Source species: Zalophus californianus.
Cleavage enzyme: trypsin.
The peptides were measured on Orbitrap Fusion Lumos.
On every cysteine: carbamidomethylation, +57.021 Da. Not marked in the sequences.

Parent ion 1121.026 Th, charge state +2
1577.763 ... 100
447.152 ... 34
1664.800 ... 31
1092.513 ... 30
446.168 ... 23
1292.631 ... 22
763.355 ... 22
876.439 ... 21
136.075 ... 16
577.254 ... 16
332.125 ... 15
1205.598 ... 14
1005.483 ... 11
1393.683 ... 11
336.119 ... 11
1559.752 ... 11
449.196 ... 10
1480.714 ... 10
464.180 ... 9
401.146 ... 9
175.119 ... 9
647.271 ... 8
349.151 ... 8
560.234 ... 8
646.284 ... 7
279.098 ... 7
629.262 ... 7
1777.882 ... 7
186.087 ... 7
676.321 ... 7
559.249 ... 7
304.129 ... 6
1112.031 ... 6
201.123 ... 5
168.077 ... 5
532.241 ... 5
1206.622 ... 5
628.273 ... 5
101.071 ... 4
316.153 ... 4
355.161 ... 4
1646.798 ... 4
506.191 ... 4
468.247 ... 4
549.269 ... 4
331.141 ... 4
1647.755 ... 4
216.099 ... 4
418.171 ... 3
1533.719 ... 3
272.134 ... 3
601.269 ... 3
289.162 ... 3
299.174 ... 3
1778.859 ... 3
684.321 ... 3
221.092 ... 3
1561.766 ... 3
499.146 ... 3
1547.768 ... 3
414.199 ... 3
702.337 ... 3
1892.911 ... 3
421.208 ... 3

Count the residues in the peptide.
Residues: 20.

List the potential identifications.
QGYDLSPSTSLSELSVQCNR
Match probability: 99%

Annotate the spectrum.
101.07,a1
136.08,immonium Y
168.08,b2-H2O
175.12,y1
186.09,b2
201.12,LS internal
221.09,GY internal
272.13,y2-NH3
279.10,YD internal
289.16,y2
316.15,DLS internal
331.14,b3-H2O
332.13,b3-NH3
336.12,GYD internal
349.15,b3
446.17,b4-H2O
447.15,b4-NH3
449.20,y3
464.18,b4
559.25,b5-H2O
560.23,b5-NH3
646.28,b6-H2O
647.27,b6-NH3
676.32,y5
763.36,y6
876.44,y7
1005.48,y8
1092.51,y9
1112.03,precursor-H2O²⁺
1205.60,y10
1292.63,y11
1393.68,y12
1480.71,y13
1559.75,y14-H2O
1577.76,y14
1646.80,b16-H2O
1664.80,b16
1777.88,y16
1892.91,y17

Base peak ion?
The peak at m/z 1577.763 is assigned to y14, which represents the last 14 residues (PSTSLSELSVQCNR), charge 1+.

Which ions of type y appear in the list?
y1, y2, y3, y5, y6, y7, y8, y9, y10, y11, y12, y13, y14, y16 and y17.

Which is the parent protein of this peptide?
Coagulation factor XIII B chain isoform X1 (F13B, A0A6J2EMU4), residues 487 to 506.